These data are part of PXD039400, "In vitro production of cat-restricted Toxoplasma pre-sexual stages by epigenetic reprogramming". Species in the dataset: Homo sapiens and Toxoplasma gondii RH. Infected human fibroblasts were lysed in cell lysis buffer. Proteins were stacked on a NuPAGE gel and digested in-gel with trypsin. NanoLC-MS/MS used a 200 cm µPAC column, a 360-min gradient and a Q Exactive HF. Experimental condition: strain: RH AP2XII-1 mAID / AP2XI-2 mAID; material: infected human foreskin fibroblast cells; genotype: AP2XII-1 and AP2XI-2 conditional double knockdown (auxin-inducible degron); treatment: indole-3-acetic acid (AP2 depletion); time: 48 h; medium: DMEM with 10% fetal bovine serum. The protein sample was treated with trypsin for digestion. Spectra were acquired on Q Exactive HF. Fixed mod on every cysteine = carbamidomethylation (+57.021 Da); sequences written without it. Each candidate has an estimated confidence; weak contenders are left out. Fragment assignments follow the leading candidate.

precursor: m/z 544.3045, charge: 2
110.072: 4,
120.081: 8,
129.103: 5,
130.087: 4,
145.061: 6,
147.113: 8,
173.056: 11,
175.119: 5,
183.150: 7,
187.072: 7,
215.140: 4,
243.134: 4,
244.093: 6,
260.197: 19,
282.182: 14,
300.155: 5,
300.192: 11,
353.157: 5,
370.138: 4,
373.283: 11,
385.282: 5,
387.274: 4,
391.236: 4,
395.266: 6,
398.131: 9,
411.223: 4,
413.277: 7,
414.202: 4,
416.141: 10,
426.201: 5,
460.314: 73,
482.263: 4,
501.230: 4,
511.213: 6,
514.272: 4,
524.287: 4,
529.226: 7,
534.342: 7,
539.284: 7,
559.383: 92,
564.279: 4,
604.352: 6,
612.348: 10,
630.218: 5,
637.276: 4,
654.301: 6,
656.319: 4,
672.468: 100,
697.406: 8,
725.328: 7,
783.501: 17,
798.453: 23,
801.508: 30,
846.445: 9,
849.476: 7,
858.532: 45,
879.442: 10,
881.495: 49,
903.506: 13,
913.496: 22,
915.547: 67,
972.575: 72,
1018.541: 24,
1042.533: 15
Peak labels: {"129.103": "y1-H2O", "130.087": "y1-NH3", "145.061": "a2", "147.113": "y1", "173.056": "b2", "187.072": "GE internal", "215.140": "EI-CO internal", "243.134": "EI internal", "244.093": "GGE internal", "260.197": "y2", "282.182": "IVS-H2O internal", "300.155": "GEI internal", "300.192": "IVS internal", "373.283": "y3", "398.131": "b5-H2O", "413.277": "IVSL internal", "416.141": "b5", "460.314": "y4", "501.230": "a6", "511.213": "b6-H2O", "529.226": "b6", "559.383": "y5", "672.468": "y6", "783.501": "y7-H2O", "801.508": "y7", "858.532": "y8", "915.547": "y9", "972.575": "y10"}
ID: N[Deamidated]GGGEIVSLLK, 99%
Mods: deamidation on N1; Formula: C47H82N12O17; Matched intensity: 68%; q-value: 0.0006; Neutral mass: 1086.594 Da; Order not shown by the fragments: none